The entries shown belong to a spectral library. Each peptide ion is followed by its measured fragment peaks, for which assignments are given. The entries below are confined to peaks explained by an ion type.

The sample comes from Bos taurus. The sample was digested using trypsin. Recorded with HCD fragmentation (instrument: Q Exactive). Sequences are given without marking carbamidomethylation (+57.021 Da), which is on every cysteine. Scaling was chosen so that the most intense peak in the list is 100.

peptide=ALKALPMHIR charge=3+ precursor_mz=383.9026
Peak: 84.081 / 100 "imm(K-NH3)";
Peak: 86.097 / 84 "imm(L/I)";
Peak: 101.108 / 9 "imm(K)";
Peak: 110.072 / 17 "imm(H)";
Peak: 157.134 / 27 "a2";
Peak: 175.119 / 12 "y1";
Peak: 185.129 / 5 "b2";
Peak: 213.135 / 5 "y3²⁺";
Peak: 288.203 / 5 "y2";
Peak: 327.182 / 12 "y5²⁺";
Peak: 354.215 / 3 "b7-H2O²⁺";
Peak: 425.262 / 13 "y3";
Peak: 556.304 / 7 "y4";
Peak: 653.354 / 20 "y5";
Peak: 766.437 / 3 "y6";
Peak: 837.478 / 5 "y7"
Confidence in the match: near certain

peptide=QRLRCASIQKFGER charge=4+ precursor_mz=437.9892
Peak: 133.043 / 5 "imm(C(cam))";
Peak: 158.093 / 12 "y1-NH3";
Peak: 159.077 / 5 "int AS";
Peak: 175.119 / 36 "y1";
Peak: 187.072 / 6 "int GE";
Peak: 205.098 / 5 "int FG";
Peak: 268.141 / 7 "b2-NH3";
Peak: 304.161 / 5 "y2";
Peak: 310.164 / 4 "y5-NH3²⁺";
Peak: 344.157 / 10 "y3-NH3";
Peak: 357.694 / 4 "b5²⁺";
Peak: 361.183 / 78 "y3";
Peak: 393.215 / 7 "b6²⁺";
Peak: 427.724 / 22 "b7-H2O²⁺";
Peak: 428.220 / 7 "b7-NH3²⁺";
Peak: 433.733 / 6 "parent-NH3⁴⁺";
Peak: 433.984 / 10 "parent-NH3⁴⁺+i";
Peak: 463.592 / 6 "b11³⁺";
Peak: 484.267 / 4 "b8-H2O²⁺";
Peak: 491.225 / 8 "y4-NH3";
Peak: 493.274 / 32 "b8²⁺";
Peak: 508.252 / 100 "y4";
Peak: 548.789 / 5 "b9-NH3²⁺";
Peak: 557.302 / 28 "b9²⁺";
Peak: 612.838 / 4 "b10-NH3²⁺";
Peak: 619.323 / 4 "y5-NH3";
Peak: 621.352 / 13 "b10²⁺";
Peak: 621.849 / 15 "b10²⁺+i";
Peak: 636.346 / 30 "y5";
Peak: 768.398 / 4 "b6-NH3";
Peak: 855.430 / 6 "b7-NH3";
Peak: 872.460 / 4 "b7"
Confidence in the match: near certain